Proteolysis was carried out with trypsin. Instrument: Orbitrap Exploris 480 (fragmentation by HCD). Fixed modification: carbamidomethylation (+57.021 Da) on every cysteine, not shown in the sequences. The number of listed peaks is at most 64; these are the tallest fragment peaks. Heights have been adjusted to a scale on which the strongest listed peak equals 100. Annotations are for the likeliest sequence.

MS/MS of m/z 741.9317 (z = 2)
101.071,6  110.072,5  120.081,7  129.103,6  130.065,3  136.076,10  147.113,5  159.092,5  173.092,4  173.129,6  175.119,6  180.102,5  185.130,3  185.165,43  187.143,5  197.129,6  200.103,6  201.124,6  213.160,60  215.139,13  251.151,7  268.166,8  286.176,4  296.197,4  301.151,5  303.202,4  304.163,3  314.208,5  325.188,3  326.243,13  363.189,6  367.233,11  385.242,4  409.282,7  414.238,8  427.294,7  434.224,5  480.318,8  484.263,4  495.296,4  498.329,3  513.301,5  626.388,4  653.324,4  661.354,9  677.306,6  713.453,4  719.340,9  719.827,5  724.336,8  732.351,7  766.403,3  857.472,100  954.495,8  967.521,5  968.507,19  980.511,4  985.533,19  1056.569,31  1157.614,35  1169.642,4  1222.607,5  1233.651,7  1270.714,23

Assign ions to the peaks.
ion	m/z
y1 +K	147.113
y3 +TD	363.189
y4 +A	434.224
y6 +NL	661.354
y8 +PV	857.472
y9 +Q	985.533
y10 +A	1056.569
y11 +T	1157.614
y12 +L	1270.714
b2 +IV	213.160
b3 +L	326.243
b4 +T	427.294
b5 +A	498.329
b6 +Q	626.388
y1-H2O	129.103
y9-H2O	967.521
y9-NH3	968.507
y9-H2O++	484.263
b4-H2O	409.282
b5-H2O	480.318
a2	185.165
TA internal	173.092
LA internal	185.130
LT-CO internal	187.143
PV internal	197.129
AQ internal	200.103
LT internal	215.139
LTA-H2O internal	268.166
LTA internal	286.176
VLT-H2O internal	296.197
TAQ internal	301.151
VLT internal	314.208
QPV internal	325.188
LTAQ internal	414.238
PVNLA internal	495.296
immonium Q	101.071

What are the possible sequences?
IVLTAQPVNLATDK
Conf.: almost certain, 99%
Alternative assignments: none in contention